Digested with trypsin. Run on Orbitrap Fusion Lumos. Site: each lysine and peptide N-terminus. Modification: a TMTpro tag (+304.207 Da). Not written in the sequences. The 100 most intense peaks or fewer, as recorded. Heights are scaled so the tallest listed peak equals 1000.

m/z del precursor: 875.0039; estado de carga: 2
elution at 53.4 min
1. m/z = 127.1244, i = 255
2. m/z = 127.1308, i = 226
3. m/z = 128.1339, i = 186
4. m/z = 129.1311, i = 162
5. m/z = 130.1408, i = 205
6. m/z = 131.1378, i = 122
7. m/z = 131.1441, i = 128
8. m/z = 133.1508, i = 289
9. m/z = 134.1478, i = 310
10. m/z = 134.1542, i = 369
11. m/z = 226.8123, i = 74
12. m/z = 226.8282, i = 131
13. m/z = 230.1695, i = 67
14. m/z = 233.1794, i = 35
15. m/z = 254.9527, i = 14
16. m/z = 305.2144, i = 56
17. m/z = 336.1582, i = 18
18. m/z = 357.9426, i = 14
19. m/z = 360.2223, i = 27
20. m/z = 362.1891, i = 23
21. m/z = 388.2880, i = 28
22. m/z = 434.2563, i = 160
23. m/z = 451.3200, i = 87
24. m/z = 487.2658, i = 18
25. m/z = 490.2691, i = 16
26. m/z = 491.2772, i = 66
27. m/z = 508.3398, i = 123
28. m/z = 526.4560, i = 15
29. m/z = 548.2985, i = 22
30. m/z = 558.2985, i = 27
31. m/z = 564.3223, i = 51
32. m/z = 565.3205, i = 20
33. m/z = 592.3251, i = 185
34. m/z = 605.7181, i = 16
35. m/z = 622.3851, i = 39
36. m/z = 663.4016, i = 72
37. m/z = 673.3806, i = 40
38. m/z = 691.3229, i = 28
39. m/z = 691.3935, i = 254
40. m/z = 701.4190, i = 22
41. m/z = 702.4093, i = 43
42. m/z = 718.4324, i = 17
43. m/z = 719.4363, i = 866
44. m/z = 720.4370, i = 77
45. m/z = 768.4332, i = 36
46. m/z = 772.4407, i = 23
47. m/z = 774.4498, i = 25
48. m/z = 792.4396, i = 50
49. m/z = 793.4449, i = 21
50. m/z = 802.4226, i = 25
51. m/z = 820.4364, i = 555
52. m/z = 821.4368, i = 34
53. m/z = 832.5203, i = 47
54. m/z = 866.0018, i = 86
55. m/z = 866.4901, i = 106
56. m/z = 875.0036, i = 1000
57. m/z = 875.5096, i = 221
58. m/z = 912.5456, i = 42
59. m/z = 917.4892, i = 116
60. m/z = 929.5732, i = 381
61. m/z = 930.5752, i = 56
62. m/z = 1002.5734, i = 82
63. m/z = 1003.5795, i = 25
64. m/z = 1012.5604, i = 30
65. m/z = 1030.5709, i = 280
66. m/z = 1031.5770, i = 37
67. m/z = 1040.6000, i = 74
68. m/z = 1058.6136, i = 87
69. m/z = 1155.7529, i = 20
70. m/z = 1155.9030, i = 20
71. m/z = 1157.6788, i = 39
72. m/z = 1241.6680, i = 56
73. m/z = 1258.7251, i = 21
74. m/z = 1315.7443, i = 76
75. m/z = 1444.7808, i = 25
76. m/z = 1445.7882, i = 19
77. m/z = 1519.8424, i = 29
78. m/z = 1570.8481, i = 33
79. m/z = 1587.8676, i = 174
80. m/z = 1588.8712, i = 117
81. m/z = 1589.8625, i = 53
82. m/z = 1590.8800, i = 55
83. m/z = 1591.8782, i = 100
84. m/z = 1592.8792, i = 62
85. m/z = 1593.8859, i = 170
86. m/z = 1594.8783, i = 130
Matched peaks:
m/z 451.3200: y1 +K
m/z 508.3398: y2 +G
m/z 622.3851: y3 +N
m/z 719.4363: y4 +P
m/z 832.5203: y5 +L
m/z 929.5732: y6 +P
m/z 1058.6136: y7 +E
m/z 1157.6788: y8 +V
m/z 1258.7251: y9 +T
m/z 1315.7443: y10 +G
m/z 434.2563: b1 +E
m/z 491.2772: b2 +G
m/z 592.3251: b3 +T
m/z 691.3935: b4 +V
m/z 820.4364: b5 +E
m/z 917.4892: b6 +P
m/z 1030.5709: b7 +L
m/z 1241.6680: b9 +PN
m/z 702.4093: y4-17
m/z 912.5456: y6-17
m/z 1040.6000: y7-18
m/z 673.3806: b4-18
m/z 802.4226: b5-18
m/z 1012.5604: b7-18
m/z 663.4016: a4
m/z 792.4396: a5
m/z 1002.5734: a7
m/z 866.0018: precursor-18^2
m/z 866.4901: precursor-17^2
m/z 875.0036: precursor^2
m/z 305.2144: whole tag
m/z 127.1244: reporter ion
m/z 127.1308: reporter ion
m/z 128.1339: reporter ion
m/z 129.1311: reporter ion
m/z 130.1408: reporter ion
m/z 131.1378: reporter ion
m/z 131.1441: reporter ion
m/z 133.1508: reporter ion
m/z 134.1478: reporter ion
m/z 134.1542: reporter ion
m/z 720.4370: y4 isotope
m/z 793.4449: a5 isotope
m/z 821.4368: b5 isotope
m/z 875.5096: precursor^2 isotope
m/z 930.5752: y6 isotope
m/z 1003.5795: a7 isotope
m/z 1031.5770: b7 isotope
Peptide: EGTVEPLPNGK
Match probability: 0.99
Other possibilities: -
Modified residues: only the fixed ones
Theoretical neutral mass: 1747.9965 Da
Precursor error: -1.9 ppm
Precursor neutral mass: 1747.993 Da
Residues the ladder does not order: none